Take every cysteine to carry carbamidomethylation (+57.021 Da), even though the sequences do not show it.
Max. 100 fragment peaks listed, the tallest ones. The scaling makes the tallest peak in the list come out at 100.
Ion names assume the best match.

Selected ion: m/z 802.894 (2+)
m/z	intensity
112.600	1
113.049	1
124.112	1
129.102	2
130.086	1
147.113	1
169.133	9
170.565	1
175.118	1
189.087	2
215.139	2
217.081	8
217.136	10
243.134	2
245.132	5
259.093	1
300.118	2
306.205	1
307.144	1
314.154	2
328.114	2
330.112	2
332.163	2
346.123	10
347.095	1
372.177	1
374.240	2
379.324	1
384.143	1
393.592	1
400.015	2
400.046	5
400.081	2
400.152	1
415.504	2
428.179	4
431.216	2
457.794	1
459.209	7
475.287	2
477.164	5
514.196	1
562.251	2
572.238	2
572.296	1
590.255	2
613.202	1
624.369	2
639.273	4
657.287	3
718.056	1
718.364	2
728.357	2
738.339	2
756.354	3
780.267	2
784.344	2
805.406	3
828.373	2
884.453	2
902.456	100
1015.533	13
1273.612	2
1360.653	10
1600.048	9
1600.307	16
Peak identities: 129.102 y1-H2O | 130.086 y1-NH3 | 147.113 y1 | 189.087 internal-SE-CO | 215.139 internal-EI-CO | 217.081 internal-SE | 217.136 a2 | 243.134 internal-EI | 245.132 b2 | 259.093 internal-EE | 300.118 internal-PSD | 314.154 b3-H2O | 328.114 internal-SEE-H2O | 332.163 b3 | 346.123 internal-SEE | 372.177 internal-EEI | 374.240 y4 | 428.179 internal-PSDQ | 459.209 internal-SEEI | 475.287 y5 | 477.164 internal-MSEE | 562.251 a5 | 572.238 b5-H2O | 590.255 b5 | 718.364 y7 | 805.406 y8 | 884.453 y9-H2O | 902.456 y9 | 1015.533 y10 | 1273.612 y12 | 1360.653 y13
Interpretation: LMSEEIPSDQTGAVK
Confidence: 99%
Chemical formula: C67H113N17O26S; Calculated monoisotopic mass: 1603.7763 Da; Specificity: one end was not made by the enzyme; Residues the ladder does not order: L1-M2, D9-Q10, G12-V14

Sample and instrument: The origin of the sample is Schistosoma mansoni. Conditions of this sample: material: esophageal fragment of adult worm; time: adult, 45 days after mouse infection. Protein cleavage by trypsin. Data acquired on Q Exactive HF.